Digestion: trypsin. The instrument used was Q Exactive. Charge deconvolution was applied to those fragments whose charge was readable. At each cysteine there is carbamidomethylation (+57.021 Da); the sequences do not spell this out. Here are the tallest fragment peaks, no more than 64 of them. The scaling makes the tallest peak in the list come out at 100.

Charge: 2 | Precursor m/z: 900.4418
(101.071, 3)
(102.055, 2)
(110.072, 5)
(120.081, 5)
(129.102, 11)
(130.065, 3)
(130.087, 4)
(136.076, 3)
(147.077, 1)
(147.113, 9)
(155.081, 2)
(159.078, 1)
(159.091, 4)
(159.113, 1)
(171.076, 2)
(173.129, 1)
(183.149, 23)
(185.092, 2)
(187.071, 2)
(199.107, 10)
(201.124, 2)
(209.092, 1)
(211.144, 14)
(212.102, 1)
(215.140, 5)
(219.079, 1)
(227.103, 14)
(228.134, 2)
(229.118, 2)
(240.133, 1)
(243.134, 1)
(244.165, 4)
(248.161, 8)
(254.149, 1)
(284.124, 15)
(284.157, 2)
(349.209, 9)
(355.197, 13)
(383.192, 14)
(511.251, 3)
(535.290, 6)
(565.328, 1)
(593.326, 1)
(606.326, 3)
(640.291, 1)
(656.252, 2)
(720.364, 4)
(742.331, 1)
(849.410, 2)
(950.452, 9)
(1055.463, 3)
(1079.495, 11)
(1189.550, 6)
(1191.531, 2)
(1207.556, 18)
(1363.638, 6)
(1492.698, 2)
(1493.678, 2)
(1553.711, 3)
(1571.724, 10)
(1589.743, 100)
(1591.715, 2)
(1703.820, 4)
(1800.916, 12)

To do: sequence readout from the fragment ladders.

A precursor at m/z 900.4418 with charge 2+ means a neutral mass of 1798.869 Da.

The y ladder begins at 19.018 (water plus a proton) and is read from the C-terminus:
y1 147.113: +128.095 = K
y2 248.161: +101.048 = T
y3 349.209: +101.048 = T
y4 535.290: +186.081 = W
y5 606.326: +71.036 = A
y6 720.364: +114.038 = N
y7 849.410: +129.046 = E
y8 950.452: +101.042 = T
y9 1079.495: +129.043 = E
y10 1207.556: +128.061 = Q
y 1363.638: +156.082 = a gap, perhaps R, or G + V
y 1492.698: +129.060 = E
y 1589.743: +97.045 = P
From the final y ion to the whole peptide (MH+): 210.13 = a gap, perhaps L/I + P

Here is the b series, read from the N-terminus and starting from a proton (1.007):
b2 211.144: +210.137 = a gap, perhaps L/I + P
b 593.326: +382.182 = an unresolved gap

From these steps alone: <gap 210.137>PE<gap 156.082>QETENAWTTK.

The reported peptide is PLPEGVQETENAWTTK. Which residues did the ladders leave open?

Gap 210.137 -> PL (210.137)
Gap 156.082 -> GV (156.090)
The whole peptide comes to 1798.874 Da, against 1798.869 measured.

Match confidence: secure
Matched peaks: immonium Q at 101.07; immonium E at 102.06; y1-H2O at 129.10; y1-NH3 at 130.09; y1 at 147.11; int. EG-CO at 159.08; immonium W at 159.09; a2 at 183.15; int. EG at 187.07; int. PE-CO at 199.11; int. PE-H2O at 209.09; b2 at 211.14; int. PE at 227.10; int. VQ at 228.13; y2 at 248.16; int. PEG at 284.12; y3 at 349.21; int. PEGV at 383.19; int. PEGVQ at 511.25; y4 at 535.29; b6 at 593.33; y5 at 606.33; int. PEGVQE at 640.29; y6 at 720.36; y7 at 849.41; y8 at 950.45; y9 at 1079.50; y10-H2O at 1189.55; y10 at 1207.56; y12 at 1363.64; y13 at 1492.70; y14-H2O at 1571.72; y14 at 1589.74